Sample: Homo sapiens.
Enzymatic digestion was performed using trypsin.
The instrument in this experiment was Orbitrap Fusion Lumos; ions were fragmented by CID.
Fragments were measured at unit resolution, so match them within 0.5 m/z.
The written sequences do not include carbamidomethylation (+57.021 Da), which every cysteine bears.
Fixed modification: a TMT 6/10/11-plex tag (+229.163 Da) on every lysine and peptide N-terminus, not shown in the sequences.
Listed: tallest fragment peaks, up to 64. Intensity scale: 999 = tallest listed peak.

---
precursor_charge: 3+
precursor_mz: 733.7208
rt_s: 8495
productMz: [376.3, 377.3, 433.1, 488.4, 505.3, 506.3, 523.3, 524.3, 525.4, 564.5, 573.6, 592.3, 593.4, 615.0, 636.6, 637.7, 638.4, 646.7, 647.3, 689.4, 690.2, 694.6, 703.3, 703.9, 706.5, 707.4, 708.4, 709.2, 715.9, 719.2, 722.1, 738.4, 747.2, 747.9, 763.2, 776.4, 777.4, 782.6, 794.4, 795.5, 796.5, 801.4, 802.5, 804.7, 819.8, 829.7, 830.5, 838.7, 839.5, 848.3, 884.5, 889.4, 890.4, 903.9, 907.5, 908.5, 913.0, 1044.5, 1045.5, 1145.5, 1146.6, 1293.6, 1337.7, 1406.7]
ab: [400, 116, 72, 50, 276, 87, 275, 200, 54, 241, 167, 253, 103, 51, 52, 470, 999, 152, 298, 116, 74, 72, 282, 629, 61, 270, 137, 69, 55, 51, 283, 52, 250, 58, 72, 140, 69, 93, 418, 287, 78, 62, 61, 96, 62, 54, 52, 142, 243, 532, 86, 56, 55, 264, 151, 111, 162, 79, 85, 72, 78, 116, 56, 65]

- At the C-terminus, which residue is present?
  Lysine, symbol K.

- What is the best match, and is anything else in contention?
  1. EISELNETFLSDSEK - 0.99

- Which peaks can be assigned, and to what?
  848.3 [b13++], 637.7 [b9-H2O++], 794.4 [y5], 376.3 [y1], 703.3 [b10++], 505.3 [y2], 707.4 [y4], 592.3 [y3], 564.5 [b8-H2O++], 573.6 [b8++], 646.7 [b9++], 907.5 [y6], 776.4 [y5-H2O], 708.4 [y4 M+1], 377.3 [y1 M+1], 689.4 [y4-H2O], 908.5 [y6 M+1], 593.4 [y3 M+1], 804.7 [b12++], 506.3 [y2 M+1], 1044.5 [b7], 1145.5 [b8], 801.4 [b5], 488.4 [y2-NH3]

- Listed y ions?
  y1, y2, y3, y4, y5 and y6.

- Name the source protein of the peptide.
  GRIP and coiled-coil domain-containing protein 2 (GCC2, Q8IWJ2), residues 436 to 450.